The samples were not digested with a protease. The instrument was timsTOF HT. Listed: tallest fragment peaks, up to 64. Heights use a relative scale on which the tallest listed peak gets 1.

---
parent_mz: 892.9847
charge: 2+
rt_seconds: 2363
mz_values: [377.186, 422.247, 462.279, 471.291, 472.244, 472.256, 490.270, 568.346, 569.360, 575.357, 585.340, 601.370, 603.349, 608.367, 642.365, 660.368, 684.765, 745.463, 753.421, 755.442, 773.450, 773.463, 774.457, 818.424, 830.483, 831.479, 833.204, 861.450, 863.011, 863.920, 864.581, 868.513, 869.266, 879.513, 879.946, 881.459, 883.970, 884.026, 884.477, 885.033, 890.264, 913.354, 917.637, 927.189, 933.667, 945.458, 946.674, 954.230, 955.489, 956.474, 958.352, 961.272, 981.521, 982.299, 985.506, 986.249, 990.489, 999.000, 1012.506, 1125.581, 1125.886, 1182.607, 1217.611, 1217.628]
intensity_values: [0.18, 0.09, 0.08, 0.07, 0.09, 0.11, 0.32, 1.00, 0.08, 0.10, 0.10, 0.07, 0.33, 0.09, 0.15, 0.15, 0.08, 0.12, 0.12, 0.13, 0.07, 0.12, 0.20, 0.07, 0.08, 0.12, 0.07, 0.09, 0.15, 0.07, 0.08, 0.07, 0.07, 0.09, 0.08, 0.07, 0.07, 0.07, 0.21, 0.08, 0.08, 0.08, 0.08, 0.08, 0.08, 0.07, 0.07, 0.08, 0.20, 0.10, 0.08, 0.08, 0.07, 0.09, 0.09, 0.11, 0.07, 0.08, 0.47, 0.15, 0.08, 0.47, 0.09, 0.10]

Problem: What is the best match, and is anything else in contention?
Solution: TAFGLLGLGSDGQPPVQK (99%)

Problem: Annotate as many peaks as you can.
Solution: 377.186 [b4]; 471.291 [y4]; 472.256 [b5-H2O]; 490.270 [b5]; 568.346 [y5]; 575.357 [a6]; 585.340 [b6-H2O]; 603.349 [b6]; 642.365 [b7-H2O]; 660.368 [b7]; 745.463 [a8]; 753.421 [y7]; 755.442 [b8-H2O]; 773.450 [b8]; 830.483 [b9]; 883.970 [precursor-H2O++]; 884.477 [precursor-NH3++]; 955.489 [y9]; 1012.506 [y10]; 1125.581 [y11]; 1182.607 [y12]; 1217.611 [b13]